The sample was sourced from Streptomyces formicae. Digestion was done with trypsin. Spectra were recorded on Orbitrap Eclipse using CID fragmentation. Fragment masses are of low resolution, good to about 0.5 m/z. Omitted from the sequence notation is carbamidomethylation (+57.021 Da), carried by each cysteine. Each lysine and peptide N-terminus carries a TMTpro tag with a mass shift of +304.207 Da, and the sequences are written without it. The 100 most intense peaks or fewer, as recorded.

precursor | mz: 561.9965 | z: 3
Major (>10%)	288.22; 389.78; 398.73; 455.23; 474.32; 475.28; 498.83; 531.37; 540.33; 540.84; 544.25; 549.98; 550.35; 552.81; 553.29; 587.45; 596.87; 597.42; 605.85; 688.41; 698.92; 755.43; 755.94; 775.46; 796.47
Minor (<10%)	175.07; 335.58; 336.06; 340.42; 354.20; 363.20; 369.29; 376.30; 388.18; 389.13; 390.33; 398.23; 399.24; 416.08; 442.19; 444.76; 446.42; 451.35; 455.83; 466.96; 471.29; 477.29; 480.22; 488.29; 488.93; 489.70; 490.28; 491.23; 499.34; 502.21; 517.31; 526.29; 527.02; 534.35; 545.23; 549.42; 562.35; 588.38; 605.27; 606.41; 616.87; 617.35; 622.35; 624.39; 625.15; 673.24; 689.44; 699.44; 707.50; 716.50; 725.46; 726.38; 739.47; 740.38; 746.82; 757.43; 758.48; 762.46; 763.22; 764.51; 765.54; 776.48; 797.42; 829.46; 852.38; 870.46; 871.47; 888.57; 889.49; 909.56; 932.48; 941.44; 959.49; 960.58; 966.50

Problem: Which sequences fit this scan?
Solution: {"TAFTALSTLWLR": 0.99}

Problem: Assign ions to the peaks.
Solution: 596.87 -> b9-H2O++, 474.32 -> y3, 455.23 -> b6++, 540.33 -> b8-H2O++, 775.46 -> y6, 498.83 -> b7++, 587.45 -> y4, 398.73 -> b5++, 698.92 -> b10++, 796.47 -> b5, 755.43 -> b11++, 688.41 -> y5, 605.85 -> b9++, 288.22 -> y2, 475.28 -> y3 isotope, 776.48 -> y6 isotope, 588.38 -> y4 isotope, 888.57 -> y7, 797.42 -> b5 isotope, 175.07 -> y1, 689.44 -> y5 isotope, 549.42 -> b8++, 444.76 -> y7++, 477.29 -> b2, 725.46 -> b4, 624.39 -> b3, 480.22 -> y8++, 889.49 -> y7 isotope, 707.50 -> b4-H2O, 757.43 -> y6-H2O, 758.48 -> y6-H2O isotope, 726.38 -> b4 isotope

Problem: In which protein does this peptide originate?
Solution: Alpha-N-acetylglucosaminidase (KY5_2214, A0A291Q6K1), residues 593 to 604.

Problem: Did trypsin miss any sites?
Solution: No missed cleavages.

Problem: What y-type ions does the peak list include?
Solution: y1, y2, y3, y4, y5, y6, y7 and y8.